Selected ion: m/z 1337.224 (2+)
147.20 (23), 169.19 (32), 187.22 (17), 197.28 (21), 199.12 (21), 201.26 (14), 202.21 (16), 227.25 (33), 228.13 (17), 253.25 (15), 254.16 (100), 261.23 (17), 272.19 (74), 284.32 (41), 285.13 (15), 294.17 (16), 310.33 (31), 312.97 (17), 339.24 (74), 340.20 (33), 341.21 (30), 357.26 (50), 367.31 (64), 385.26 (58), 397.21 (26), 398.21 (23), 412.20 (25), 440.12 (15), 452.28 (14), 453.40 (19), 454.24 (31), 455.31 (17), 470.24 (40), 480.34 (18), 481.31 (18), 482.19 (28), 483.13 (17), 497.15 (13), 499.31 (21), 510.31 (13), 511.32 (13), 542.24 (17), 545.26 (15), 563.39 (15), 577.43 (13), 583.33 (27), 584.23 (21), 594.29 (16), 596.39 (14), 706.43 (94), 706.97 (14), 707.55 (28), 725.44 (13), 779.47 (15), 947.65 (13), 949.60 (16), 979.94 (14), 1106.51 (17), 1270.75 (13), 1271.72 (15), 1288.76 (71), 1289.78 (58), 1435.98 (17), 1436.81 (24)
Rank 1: LGTIIPVSNTIEFPLENEPVLSYK - high, 90%
Calculated monoisotopic mass: 2672.4313 Da | Matched intensity: 42% | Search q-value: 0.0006 | From protein: Multifunctional fusion protein (LOC551113, A0A7M7GYT3) | Protein positions: 21-44 | Cleavage: one end was not made by the enzyme
Assignments: 147.20 [y1], 254.16 [b3-H2O], 272.19 [b3], 310.33 [y2], 357.26 [a4], 367.31 [b4-H2O], 385.26 [b4], 397.21 [y3], 480.34 [b5-H2O], 510.31 [y4], 577.43 [b6-H2O], 706.43 [y6], 949.60 [y8], 1270.75 [y11-H2O], 1271.72 [y11-NH3 or y23-H2O(2+)], 1288.76 [y11], 1289.78 [y11 13C]

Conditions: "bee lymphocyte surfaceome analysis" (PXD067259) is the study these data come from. Sample: Apis mellifera. Recorded for this sample: material: hemocytes; extract: cell-surface tryptic shaving peptides. Cleaved with trypsin. Instrument: Orbitrap Exploris 240; fragmentation: HCD. Low-resolution MS/MS; allow 0.5 m/z on fragment masses.